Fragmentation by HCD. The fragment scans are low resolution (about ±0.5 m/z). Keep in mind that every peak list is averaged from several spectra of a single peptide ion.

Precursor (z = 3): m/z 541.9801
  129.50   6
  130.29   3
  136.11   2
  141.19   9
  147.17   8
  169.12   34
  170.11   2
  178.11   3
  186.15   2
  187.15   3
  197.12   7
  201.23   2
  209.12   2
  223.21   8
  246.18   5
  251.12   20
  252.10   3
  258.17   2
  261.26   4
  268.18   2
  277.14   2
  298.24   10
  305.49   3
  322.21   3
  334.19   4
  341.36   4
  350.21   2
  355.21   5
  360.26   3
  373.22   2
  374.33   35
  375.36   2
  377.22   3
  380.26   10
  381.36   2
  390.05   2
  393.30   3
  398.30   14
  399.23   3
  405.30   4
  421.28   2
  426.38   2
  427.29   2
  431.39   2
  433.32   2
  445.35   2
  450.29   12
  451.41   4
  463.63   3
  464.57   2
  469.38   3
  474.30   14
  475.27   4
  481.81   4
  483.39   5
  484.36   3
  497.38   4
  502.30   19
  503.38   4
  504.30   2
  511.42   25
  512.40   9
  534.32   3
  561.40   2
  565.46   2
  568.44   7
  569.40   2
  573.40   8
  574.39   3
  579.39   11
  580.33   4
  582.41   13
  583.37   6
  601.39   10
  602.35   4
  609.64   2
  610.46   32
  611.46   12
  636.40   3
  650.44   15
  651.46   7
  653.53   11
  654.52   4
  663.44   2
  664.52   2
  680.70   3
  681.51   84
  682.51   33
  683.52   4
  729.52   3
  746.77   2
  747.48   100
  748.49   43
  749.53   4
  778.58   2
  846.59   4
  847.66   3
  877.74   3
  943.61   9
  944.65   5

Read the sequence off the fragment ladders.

Since the precursor at m/z 541.9801 has charge 3+, its neutral mass is 1622.918 Da.

y-ion ladder, read starting at the C-terminus, from H2O plus a proton (19.018):
y1 147.17: +128.15 = K/Q
y2 246.18: +99.01 = V
y3 393.30: +147.12 = F
y4 450.29: +56.99 = G
y5 579.39: +129.10 = E
y6 650.44: +71.05 = A
y7 747.48: +97.04 = P
y8 846.59: +99.11 = V
y9 943.61: +97.02 = P
Gap between the last y ion and the whole peptide (MH+): 680.32 = an unread stretch

b ions read from the N-terminal end; the starting point is a proton (1.007):
b2 251.12: +250.11 = possibly C + F, or C + M(+15.99), or H + L/I, or S + Y (order not shown)
b3 398.30: +147.18 = F
b4 511.42: +113.12 = L/I
b5 610.46: +99.04 = V
b6 681.51: +71.05 = A
b7 778.58: +97.07 = P
b8 877.74: +99.16 = V

So far the sequence reads <250.11>FLVAPVPAEGFV(K/Q), with masses in place of the unread parts. Mass does not tell L from I, so L stands for either.

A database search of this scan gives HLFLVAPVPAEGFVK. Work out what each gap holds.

HL weighs 250.143, for the gap of 250.11.
Whole peptide: calculated 1622.918 Da, measured 1622.918.

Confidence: 0.99
Peak labels:
ion	m/z
y7	747.48
b6	681.51
y7 iso1	748.49
y7++	374.33
b6 iso1	682.51
b5	610.46
b4	511.42
b2	251.12
y6	650.44
b3	398.30
a5	582.41
b5 iso1	611.46
y4	450.29
a6	653.53
y5	579.39
b3-H2O	380.26
b4 iso1	512.40
y9	943.61
y1	147.17
a2	223.21
y6 iso1	651.46
y9 iso1	944.65
y2	246.18
y4 iso1	451.41
y5 iso1	580.33
y8	846.59
b3 iso1	399.23
y3	393.30
b8	877.74
y5-H2O	561.40
y4-NH3	433.32
b3-H2O iso1	381.36
b7	778.58